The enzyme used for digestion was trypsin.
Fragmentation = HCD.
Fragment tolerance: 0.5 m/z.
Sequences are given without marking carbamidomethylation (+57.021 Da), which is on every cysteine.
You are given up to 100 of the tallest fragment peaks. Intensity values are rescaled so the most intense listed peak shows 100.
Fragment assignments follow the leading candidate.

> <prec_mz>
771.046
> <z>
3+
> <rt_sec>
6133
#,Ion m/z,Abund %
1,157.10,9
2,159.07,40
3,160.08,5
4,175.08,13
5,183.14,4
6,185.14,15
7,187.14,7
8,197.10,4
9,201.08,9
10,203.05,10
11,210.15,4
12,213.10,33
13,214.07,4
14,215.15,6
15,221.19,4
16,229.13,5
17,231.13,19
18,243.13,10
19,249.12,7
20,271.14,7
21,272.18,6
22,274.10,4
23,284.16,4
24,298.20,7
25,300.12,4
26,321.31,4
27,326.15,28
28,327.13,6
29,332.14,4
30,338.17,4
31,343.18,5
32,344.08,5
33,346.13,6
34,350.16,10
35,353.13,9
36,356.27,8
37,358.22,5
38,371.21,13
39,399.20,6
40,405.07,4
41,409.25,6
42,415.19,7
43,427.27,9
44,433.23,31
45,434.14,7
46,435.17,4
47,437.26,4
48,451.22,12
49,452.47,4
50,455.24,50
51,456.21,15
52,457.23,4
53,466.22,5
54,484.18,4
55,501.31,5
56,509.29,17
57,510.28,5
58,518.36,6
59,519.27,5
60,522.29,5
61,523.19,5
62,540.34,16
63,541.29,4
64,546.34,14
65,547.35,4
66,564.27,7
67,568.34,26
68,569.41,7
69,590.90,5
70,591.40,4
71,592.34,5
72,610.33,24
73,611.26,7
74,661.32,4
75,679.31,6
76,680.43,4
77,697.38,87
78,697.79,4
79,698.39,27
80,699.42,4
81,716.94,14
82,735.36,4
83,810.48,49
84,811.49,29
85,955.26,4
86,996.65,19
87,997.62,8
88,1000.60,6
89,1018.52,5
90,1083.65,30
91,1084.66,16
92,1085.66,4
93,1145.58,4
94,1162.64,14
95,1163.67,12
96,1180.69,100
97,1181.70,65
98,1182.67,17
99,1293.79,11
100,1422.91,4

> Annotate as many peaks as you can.
y2 +YR: 338.17
y4 +GN: 509.29
y5 +T: 610.33
y6 +S: 697.38
y7 +L: 810.48
y8 +W: 996.65
y9 +S: 1083.65
y10 +P: 1180.69
y10++: 590.90
y11 +L: 1293.79
y12 +E: 1422.91
b2 +SD: 203.05
b3 +F: 350.16
b4 +T: 451.22
b5 +L: 564.27
b6 +P: 661.32
b9 +DLE: 1018.52
y1-H2O: 157.10
y5-H2O: 592.34
y10-H2O: 1162.64
b2-H2O: 185.14
b3-H2O: 332.14
b4-H2O: 433.23
b5-H2O: 546.34
b9-H2O: 1000.60
y1 or a2: 175.08
W immonium: 159.07
b4-H2O iso1: 434.14
y4 iso1: 510.28
b5-H2O iso1: 547.35
y5 iso1: 611.26
y7 iso1: 811.49
y8 iso1: 997.62
y9 iso1: 1084.66
y10-H2O iso1: 1163.67
y10 iso1: 1181.70

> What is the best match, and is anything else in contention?
SDFTLPDLELPSWLSTGNYR 99%

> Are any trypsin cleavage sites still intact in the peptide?
None were missed.

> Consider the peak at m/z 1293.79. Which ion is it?
The peak at m/z 1293.79 is y11: the last 11 residues (LPSWLSTGNYR), charge 1+.